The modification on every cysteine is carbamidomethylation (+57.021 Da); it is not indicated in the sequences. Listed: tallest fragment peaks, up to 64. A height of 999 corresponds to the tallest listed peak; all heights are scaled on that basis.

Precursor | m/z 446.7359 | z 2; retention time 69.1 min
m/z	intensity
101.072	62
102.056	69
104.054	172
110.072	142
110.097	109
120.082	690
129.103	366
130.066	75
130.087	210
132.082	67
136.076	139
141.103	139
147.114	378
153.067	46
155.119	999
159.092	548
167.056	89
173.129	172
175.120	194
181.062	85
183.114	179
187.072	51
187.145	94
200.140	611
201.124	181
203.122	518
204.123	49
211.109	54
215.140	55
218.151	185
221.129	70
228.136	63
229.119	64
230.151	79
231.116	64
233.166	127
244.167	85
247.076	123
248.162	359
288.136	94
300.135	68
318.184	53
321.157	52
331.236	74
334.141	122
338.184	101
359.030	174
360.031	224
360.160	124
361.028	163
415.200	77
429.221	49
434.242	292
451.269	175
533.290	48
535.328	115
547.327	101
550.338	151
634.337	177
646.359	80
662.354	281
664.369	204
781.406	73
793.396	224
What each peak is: y1 147.114, y2 248.162, y3 434.242, y4 547.327, y5 662.354, y6 793.396, b2 231.116, y1-H2O 129.103, y1-NH3 130.087, y2-H2O 230.151, a2 203.122, internal MDI 360.160, internal DIW 415.200, immonium M 104.054, immonium W 159.092
Putative peptide: VMDIWTK, 99%
Mods: none
Formula: C41H65N9O11S
Monoisotopic mass: 891.4524 Da
Share of listed intensity explained: 34%
Backbone bonds with an ion: 6 of 6
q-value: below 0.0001
Protein: Aminopeptidase 2 (APE2, Q59KZ1)
Position in protein: 504-510
Observed mass: 891.457 Da

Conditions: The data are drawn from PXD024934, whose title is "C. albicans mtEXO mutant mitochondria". Sample organism: Candida albicans. Experimental condition: material: isolated mitochondria; extract: FASP trypsin digest. Protease: trypsin. Mass spectrometer LTQ Orbitrap Elite, fragmentation HCD.